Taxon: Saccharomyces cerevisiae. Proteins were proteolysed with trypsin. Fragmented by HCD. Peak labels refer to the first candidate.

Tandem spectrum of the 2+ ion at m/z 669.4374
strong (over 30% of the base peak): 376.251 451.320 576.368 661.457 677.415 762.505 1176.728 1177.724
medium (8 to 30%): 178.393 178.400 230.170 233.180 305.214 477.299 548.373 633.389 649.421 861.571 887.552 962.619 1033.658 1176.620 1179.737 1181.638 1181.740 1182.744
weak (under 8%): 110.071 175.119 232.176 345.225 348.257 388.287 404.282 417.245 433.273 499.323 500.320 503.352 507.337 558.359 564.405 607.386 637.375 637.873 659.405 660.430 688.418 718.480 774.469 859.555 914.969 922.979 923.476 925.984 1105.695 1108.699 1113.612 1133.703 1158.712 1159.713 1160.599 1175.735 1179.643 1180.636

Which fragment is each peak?
y1 +K(tmtpro) (451.320), y2 +I (564.405), y3 +P (661.457), y4 +T (762.505), y5 +V (861.571), y6 +T (962.619), b1 +(tmtpro)-A (376.251), b2 +T (477.299), b3 +V (576.368), b4 +T (677.415), b5 +P (774.469), b6 +I (887.552), b3-H2O (558.359), b4-H2O (659.405), a1 (348.257), a3 (548.373), a4 (649.421), a6 (859.555), p-H2O^2 (660.430), intact tag (305.214)

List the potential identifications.
(tmtpro)-ATVTPIK(tmtpro) (prob. 99%)

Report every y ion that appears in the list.
y1, y2, y3, y4, y5 and y6.

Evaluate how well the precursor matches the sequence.
The computed m/z is 669.4360; the error is therefore +2.0 ppm.